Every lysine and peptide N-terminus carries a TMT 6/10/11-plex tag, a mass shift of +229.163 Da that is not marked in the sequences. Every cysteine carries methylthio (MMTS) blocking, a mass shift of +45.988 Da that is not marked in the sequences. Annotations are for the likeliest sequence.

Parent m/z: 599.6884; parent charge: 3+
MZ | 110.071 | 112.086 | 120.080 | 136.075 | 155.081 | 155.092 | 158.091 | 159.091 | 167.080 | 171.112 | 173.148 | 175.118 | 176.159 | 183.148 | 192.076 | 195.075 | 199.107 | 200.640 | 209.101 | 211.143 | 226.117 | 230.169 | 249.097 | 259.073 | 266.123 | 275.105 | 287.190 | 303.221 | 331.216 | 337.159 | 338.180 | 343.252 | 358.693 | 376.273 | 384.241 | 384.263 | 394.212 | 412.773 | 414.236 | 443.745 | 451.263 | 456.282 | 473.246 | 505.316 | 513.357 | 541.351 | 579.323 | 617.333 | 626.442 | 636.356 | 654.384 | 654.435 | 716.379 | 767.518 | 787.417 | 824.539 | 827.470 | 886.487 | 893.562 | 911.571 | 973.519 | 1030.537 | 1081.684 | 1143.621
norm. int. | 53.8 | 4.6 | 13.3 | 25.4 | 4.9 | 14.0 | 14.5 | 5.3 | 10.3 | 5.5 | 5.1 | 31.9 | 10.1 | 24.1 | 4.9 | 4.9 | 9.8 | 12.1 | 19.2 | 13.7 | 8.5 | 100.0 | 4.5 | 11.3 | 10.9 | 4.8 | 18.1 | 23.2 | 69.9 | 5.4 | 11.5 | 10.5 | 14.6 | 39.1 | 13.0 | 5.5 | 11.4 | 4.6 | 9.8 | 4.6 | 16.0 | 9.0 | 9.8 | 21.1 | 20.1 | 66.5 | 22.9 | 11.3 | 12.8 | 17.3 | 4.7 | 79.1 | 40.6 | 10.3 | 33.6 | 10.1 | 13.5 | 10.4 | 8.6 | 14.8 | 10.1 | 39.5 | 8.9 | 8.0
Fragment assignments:
175.118 → y1
338.180 → y2
451.263 → y3
579.323 → y4
716.379 → y5
358.693 → y5++
787.417 → y6
394.212 → y6++
886.487 → y7
443.745 → y7++
973.519 → y8
1030.537 → y9
1143.621 → y10
331.216 → b1
541.351 → b3
654.435 → b4
767.518 → b5
824.539 → b6
911.571 → b7
1081.684 → b9
158.091 → y1-NH3
893.562 → b7-H2O
303.221 → a1
513.357 → a3
626.442 → a4
171.112 → LG internal
183.148 → PI-CO internal
209.101 → AH internal
211.143 → PI internal
266.123 → HQ internal
337.159 → AHQ internal
110.071 → H immonium
112.086 → R-NH3 immonium
136.075 → Y immonium
230.169 → tag ion
Proposed sequence: TPILLGSVAHQIYR, 99%
Theoretical neutral mass: 1796.0511 Da | Bonds covered: 12 of 13 | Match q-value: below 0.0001 | Precursor neutral mass: 1796.043 Da

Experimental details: Organisms in this study: Mus musculus and Rattus norvegicus. Digested with trypsin. These spectra were measured on Q Exactive HF.